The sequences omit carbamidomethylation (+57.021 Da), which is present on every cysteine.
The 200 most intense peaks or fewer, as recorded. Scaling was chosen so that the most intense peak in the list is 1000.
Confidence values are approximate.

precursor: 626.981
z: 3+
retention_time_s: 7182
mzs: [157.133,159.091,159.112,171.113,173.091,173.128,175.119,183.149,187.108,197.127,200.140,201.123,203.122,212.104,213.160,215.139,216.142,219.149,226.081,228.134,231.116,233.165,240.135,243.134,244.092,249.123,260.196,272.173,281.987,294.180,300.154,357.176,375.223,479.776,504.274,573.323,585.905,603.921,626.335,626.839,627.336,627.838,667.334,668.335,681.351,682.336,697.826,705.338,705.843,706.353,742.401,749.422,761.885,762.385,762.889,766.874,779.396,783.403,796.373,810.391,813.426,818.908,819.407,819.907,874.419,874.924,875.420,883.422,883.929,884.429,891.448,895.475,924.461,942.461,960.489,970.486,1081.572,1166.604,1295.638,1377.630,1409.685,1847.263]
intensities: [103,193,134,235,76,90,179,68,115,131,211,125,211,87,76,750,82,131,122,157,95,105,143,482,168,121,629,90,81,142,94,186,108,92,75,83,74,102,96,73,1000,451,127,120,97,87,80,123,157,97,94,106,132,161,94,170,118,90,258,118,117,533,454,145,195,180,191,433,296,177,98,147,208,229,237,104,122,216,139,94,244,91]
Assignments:
a2: 215.14
y2: 260.20
y13^2: 818.91
b2: 243.13
y13^2 13C: 819.41
y14^2: 883.42
y14^2 13C: 883.93
y6: 796.37
y11: 1409.69
y9: 1166.60
int. NL-CO: 200.14
y7: 924.46
y14-H2O^2: 874.42
y14-H2O^2 13C2: 875.42
b3: 357.18
y14-H2O^2 13C: 874.92
y14^2 13C2: 884.43
int. EN: 244.09
y12^2 13C: 762.39
int. NL: 228.13
y11^2 13C: 705.84
y13^2 13C2: 819.91
y10: 1295.64
y12^2: 761.89
y5: 667.33
y11^2: 705.34
int. EN-H2O: 226.08
b13^2: 810.39
y3: 375.22
y12^2 13C2: 762.89
a2 13C: 216.14
y4: 504.27
Candidates, best first:
  IENLNEELKEYEDLK [99%]
Calculated mass: 1877.9258 Da; Cleavages seen: 12 of 14; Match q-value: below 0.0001; Source protein: Chromosome partition protein Smc (smc, O66878); Protein positions: 913-927; Neutral mass: 1877.921 Da; Stretches of unproven order: E7-L8, L14-K15

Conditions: Derived from Aquifex aeolicus. Sample details: strain: VF5; material: cells; medium: SME mineral medium with thiosulfate under H2/CO2; time: late exponential phase; extract: total protein extract (5% SDS), S-Trap digestion. The proteins had been digested by trypsin. The mass spectrometer used was Q Exactive, with HCD as the fragmentation method.